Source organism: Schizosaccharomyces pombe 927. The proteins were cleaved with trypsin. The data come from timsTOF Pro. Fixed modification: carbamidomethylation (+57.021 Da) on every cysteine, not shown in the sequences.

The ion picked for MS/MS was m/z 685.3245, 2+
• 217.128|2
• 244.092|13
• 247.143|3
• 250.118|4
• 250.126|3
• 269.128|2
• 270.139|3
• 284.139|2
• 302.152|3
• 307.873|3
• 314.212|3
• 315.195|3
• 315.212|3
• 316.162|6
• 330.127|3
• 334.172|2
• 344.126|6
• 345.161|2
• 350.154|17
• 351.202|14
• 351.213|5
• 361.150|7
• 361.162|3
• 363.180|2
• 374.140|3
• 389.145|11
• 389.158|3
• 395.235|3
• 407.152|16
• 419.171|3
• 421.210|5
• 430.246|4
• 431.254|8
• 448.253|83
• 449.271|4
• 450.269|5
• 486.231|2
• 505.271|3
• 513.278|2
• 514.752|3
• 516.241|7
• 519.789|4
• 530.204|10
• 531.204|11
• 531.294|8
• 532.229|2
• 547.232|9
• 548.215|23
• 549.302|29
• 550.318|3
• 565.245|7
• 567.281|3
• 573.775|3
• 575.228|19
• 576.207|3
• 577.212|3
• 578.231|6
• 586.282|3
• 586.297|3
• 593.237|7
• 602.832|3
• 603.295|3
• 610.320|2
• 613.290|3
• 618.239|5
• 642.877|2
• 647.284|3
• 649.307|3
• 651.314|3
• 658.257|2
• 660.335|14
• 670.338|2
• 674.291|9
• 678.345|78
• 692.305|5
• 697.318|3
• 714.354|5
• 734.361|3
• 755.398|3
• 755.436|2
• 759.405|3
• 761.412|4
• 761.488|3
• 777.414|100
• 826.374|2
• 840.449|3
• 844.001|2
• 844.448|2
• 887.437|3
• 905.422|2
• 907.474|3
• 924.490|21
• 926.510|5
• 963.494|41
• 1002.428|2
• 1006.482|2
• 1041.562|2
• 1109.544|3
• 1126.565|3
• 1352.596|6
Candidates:
  ENYWVETPFGK - confident, 99%
Calculated monoisotopic mass: 1368.6350 Da | Matched intensity: 59% | Bond coverage: 7 of 10 | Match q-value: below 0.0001 | Protein match: Protein pbn1 (pbn1, O94472) | Protein positions: 63-73 | Organism: Schizosaccharomyces pombe
Peaks accounted for: 351.202 y3, 448.253 y4, 549.302 y5, 678.345 y6, 777.414 y7, 963.494 y8, 1126.565 y9, 244.092 b2, 407.152 b3, 593.237 b4, 692.305 b5, 334.172 y3-NH3, 430.246 y4-H2O, 531.294 y5-H2O, 660.335 y6-H2O, 759.405 y7-H2O, 1109.544 y9-NH3, 389.145 b3-H2O, 575.228 b4-H2O, 576.207 b4-NH3, 674.291 b5-H2O, 1002.428 b8-NH3, 302.152 int. PFG